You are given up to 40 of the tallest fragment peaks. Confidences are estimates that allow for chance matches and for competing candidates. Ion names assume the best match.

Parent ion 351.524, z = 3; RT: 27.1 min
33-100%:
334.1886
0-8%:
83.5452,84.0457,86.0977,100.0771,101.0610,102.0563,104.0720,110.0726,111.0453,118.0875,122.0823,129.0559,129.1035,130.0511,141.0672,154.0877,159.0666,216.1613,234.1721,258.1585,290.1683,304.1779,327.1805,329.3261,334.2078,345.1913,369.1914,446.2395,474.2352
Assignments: 84.0457 immonium E-H2O, 86.0977 immonium L/I, 100.0771 y1-H2O, 102.0563 immonium E, 110.0726 immonium H, 118.0875 y1, 258.1585 b2, 290.1683 y5 2+, 327.1805 b3-H2O, 345.1913 b3, 369.1914 y3, 446.2395 a4, 474.2352 b4
Sequence: RTSEPLHNV
Probability correct: 0.90
Alternatives: -
Elemental formula: C44H73N15O15
Monoisotopic mass: 1051.5411 Da
Intensity explained: 19%
Bonds covered: 5 of 8
Protein: Mitotic checkpoint serine/threonine-protein kinase BUB1 (BUB1, O43683)
Residues: 157-165
Protein's organism: Homo sapiens
Observed mass: 1051.550 Da
Order taken from the database: R1-T2, P5-L6, H7-N8

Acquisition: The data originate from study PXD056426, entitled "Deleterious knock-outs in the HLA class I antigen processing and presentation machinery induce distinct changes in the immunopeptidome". Sampled organism(s): Homo sapiens. Experimental condition: strain: HAP1; material: cultured cells; extract: HLA class I immunopeptides (W6/32 immunoprecipitation). The spectra come from peptides that were not subjected to protease digestion. Acquisition: HCD on Q Exactive HF.